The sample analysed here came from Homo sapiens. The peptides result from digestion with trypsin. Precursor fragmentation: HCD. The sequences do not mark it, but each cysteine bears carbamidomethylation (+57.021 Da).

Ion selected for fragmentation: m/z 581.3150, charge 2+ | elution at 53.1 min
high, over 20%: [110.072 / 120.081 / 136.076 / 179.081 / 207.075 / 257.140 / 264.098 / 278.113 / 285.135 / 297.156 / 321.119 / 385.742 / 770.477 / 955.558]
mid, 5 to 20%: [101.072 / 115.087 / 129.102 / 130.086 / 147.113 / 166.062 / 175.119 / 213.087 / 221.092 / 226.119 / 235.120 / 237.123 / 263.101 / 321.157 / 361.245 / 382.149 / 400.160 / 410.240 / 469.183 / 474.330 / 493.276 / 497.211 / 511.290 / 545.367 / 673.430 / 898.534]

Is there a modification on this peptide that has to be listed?
Yes, it has carbamylation on the N-terminus.

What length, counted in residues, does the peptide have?
The peptide has 11 residues.

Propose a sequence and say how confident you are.
[Carbamyl]-YGGAPQALTLK
Match confidence: 0.99
Could also be: none

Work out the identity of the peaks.
101.072 immonium Q, 129.102 y1-H2O, 130.086 y1-NH3, 136.076 immonium Y, 147.113 y1, 179.081 a1, 207.075 b1, 226.119 internal-PQ, 264.098 b2, 297.156 internal-APQ, 321.119 b3, 361.245 y3, 385.742 y7²⁺, 410.240 internal-PQAL, 474.330 y4, 511.290 internal-PQALT, 545.367 y5, 673.430 y6, 770.477 y7, 898.534 y9, 955.558 y10

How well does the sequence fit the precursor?
That is an error of -3.0 ppm, since the calculated m/z is 581.3168.